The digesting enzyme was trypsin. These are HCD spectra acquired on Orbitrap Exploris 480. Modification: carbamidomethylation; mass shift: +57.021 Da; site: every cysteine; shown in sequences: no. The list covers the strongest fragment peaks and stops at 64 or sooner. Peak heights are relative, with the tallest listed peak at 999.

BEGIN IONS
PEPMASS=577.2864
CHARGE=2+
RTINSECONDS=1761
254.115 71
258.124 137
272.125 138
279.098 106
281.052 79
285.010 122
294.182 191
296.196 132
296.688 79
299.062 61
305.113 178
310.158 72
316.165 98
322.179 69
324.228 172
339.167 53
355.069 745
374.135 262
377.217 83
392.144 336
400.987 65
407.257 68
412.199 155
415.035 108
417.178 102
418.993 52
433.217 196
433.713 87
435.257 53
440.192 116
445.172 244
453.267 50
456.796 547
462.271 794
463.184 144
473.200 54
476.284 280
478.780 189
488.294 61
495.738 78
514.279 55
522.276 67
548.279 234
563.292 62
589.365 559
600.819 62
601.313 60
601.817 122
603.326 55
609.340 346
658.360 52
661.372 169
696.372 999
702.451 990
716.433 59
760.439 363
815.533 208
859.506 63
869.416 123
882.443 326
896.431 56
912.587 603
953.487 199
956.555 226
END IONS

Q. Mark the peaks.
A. y2 (294.182); y4 (462.271); y5 (609.340); y6 (696.372); y7 (882.443); y8 (953.487); b3 (272.125); y7-NH3^2+ (433.217); b3-H2O (254.115); b4-H2O (440.192); int FPA (316.165)

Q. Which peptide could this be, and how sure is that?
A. EAAWSFPAFK
Confidence: confident, 99%